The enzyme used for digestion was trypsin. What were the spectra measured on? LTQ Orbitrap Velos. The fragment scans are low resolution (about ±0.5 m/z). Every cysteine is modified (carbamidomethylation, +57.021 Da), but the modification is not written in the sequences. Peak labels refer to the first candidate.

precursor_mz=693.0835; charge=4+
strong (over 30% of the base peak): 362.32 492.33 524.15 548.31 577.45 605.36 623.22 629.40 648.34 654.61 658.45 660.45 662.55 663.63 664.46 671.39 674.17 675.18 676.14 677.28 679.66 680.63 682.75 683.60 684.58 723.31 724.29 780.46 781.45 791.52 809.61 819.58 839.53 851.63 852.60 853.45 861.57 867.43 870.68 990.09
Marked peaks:
723.31 → y7
780.46 → y8
791.52 → b7 or b15²⁺
867.43 → y9
724.29 → y7 M+1
990.09 → y20²⁺
548.31 → b5
781.45 → y8 M+1
870.68 → b17²⁺
662.55 → b6
Interpretation: LHLIANEPGTYDGISASYSGPGFSGMK
Assignment confidence: good
Next best: -
Chemical formula: C123H185N31O40S
Monoisotopic mass: 2768.3116 Da
Precursor mass error: -2.4 ppm
Explained intensity: 26%
Observed mass: 2768.305 Da
Residues whose order the peaks leave open: L1-A5, P8-S17, P21-K27